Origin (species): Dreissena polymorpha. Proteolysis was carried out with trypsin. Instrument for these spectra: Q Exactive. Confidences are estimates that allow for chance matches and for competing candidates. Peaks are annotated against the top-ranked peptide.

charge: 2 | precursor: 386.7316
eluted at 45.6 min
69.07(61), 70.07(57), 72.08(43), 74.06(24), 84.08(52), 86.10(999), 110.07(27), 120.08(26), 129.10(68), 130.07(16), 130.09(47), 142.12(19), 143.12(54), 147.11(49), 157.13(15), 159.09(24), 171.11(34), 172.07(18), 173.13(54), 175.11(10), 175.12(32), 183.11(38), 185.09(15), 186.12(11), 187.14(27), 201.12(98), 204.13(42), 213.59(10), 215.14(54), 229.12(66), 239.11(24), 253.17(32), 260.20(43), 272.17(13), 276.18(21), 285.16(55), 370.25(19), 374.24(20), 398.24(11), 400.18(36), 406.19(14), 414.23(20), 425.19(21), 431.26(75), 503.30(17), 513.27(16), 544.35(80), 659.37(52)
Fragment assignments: 147.11: y1 +K, 260.20: y2 +I, 374.24: y3 +N, 431.26: y4 +G, 544.35: y5 +I, 659.37: y6 +D, 229.12: b2 +ID, 513.27: b5 +IGN, 129.10: y1-18, 130.09: y1-17, 414.23: y4-17, 201.12: a2, 143.12: internal IG-28, 171.11: internal IG, 172.07: internal GN, 285.16: internal IGN, 398.24: internal IGNI, 400.18: internal DIGN, 84.08: immonium K-17, 86.10: immonium L/I
Matches: {"IDIGNIK": "almost certain, 98%"}
Mods: none; Elemental formula: C34H61N9O11; Theoretical neutral mass: 771.4491 Da; Mass error: -0.5 ppm; Share of listed intensity explained: 71%; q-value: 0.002; Protein match: Fibrinogen C-terminal domain-containing protein (DPMN_088354, A0A9D4QXT2); Protein's organism: Dreissena polymorpha; Observed mass: 771.449 Da; Order taken from the database: none